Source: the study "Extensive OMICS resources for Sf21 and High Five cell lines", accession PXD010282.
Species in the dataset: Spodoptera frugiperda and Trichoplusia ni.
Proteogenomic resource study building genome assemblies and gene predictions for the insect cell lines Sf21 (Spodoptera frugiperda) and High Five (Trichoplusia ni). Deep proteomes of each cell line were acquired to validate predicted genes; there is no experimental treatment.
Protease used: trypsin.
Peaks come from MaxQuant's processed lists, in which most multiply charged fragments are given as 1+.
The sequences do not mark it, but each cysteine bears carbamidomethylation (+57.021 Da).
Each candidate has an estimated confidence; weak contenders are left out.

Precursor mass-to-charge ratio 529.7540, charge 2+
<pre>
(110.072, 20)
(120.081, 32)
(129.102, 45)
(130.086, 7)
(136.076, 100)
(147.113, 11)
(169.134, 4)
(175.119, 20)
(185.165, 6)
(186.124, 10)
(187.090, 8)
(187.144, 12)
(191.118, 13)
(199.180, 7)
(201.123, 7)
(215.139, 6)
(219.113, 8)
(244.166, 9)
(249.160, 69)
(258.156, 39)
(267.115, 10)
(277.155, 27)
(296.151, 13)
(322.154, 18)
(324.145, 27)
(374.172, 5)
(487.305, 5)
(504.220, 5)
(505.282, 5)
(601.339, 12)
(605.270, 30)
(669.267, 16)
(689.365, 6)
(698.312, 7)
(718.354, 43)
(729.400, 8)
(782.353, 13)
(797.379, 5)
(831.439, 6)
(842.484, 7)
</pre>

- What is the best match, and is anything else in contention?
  {"YLITMDM(ox)R": "very likely"}

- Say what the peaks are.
  136.076 Y immonium | 175.119 y1 | 249.160 a2 | 258.156 y2-CH4SO | 277.155 b2 | 322.154 y2 | 504.220 y4-CH4SO | 605.270 y5-CH4SO | 669.267 y5 | 718.354 y6-CH4SO | 782.353 y6 | 831.439 y7-CH4SO